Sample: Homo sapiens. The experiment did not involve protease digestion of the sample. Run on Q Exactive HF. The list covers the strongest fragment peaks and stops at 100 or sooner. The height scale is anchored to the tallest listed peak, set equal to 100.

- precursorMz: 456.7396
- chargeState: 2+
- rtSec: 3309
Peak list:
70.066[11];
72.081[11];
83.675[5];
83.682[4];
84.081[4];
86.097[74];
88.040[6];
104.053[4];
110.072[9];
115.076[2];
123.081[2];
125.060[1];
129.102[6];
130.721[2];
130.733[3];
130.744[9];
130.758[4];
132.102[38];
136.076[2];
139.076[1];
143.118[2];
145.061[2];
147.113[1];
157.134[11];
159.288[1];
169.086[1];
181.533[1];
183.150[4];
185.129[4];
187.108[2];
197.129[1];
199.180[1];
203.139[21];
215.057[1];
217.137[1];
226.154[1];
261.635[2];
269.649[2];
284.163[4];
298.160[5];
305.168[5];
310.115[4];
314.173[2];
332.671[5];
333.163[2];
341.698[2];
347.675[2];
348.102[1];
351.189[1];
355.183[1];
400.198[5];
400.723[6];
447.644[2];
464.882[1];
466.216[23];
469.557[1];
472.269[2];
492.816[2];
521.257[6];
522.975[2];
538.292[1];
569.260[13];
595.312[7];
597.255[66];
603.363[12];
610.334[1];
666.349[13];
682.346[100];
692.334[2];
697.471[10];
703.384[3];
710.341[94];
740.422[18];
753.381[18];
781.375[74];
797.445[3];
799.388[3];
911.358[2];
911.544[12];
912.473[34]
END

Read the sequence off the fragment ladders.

With a charge of 2+, the precursor at m/z 456.7396 amounts to 911.465 Da as a neutral molecule.

y series, reading in from the C-terminus, initial value water plus a proton (19.018):
y1 132.102: +113.084 = L/I
y2 203.139: +71.037 = A
y(n) 603.363: +400.224 = a gap, not read here
y(n) 740.422: +137.059 = H
y(n) 797.445: +57.023 = G
Mass difference, last y ion to MH+: 115.03 = D

b series (read from the N-terminus; start 1.007, a proton):
b(n) 310.115: +309.108 = a gap, not read here
b(n) 466.216: +156.101 = R
b(n) 597.255: +131.039 = M
b(n) 710.341: +113.086 = L/I
b(n) 781.375: +71.034 = A
Remaining mass between the last b ion and MH+ - H2O: 113.09 = L/I

Peptide matched to the spectrum: DGHRMLAI, computed mass 911.465 Da. The masses do not tell L from I, so that choice is not read from the ladders.

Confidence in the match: 99%
Peak assignments: 86.097 = imm(L/I), 88.040 = a1, 104.053 = imm(M), 110.072 = imm(H), 132.102 = y1, 145.061 = a2, 185.129 = y2-H2O, 203.139 = y2, 310.115 = b3, 351.189 = int(GHR), 466.216 = b4, 472.269 = int(RMLA), 538.292 = int(HRML), 569.260 = a5, 597.255 = b5, 603.363 = y5, 682.346 = a6, 692.334 = b6-H2O, 710.341 = b6, 740.422 = y6, 753.381 = a7, 781.375 = b7, 797.445 = y7, 912.473 = p